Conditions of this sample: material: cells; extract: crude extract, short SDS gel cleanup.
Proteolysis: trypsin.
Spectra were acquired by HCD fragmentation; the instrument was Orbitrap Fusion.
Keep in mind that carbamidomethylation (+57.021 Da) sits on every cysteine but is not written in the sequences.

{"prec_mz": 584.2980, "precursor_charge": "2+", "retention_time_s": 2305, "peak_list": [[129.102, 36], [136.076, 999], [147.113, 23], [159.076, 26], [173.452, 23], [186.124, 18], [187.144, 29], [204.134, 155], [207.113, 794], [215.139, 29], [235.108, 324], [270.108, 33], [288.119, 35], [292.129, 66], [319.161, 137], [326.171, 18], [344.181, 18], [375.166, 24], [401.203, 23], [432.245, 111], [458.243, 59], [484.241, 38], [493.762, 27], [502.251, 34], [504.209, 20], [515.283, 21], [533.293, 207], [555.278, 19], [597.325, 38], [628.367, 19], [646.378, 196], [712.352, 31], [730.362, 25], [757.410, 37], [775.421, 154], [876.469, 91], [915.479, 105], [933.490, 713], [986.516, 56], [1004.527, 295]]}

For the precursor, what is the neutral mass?
Computed: 1166.581 Da. Method: (m/z − 1.00728) × 2.

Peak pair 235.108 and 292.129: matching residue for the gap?
Gap: 57.021 | Match: glycine (G) | Residue mass: 57.021

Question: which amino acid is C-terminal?
K, lysine.

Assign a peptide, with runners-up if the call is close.
- YAGTELTLDGK (prob. 0.99)

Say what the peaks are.
ion	m/z
y1-18	129.102
Y immonium	136.076
y1	147.113
int(GT)	159.076
y2-18	186.124
int(LT-28)	187.144
y2	204.134
a2	207.113
int(LT)	215.139
b2	235.108
int(GTE-18)	270.108
int(GTE)	288.119
b3	292.129
y3	319.161
int(TEL-18)	326.171
int(TEL)	344.181
b4-18	375.166
int(GTEL)	401.203
y4	432.245
y9-18^2+	458.243
y10-18^2+	493.762
b5-18	504.209
y5-18	515.283
y5	533.293
y6-18	628.367
y6	646.378
y7-18	757.410
y7	775.421
y8	876.469
y9-18	915.479
y9	933.490
y10-18	986.516
y10	1004.527

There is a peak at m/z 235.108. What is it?
m/z 235.108: b2, the first 2 residues (YA), charge 1+.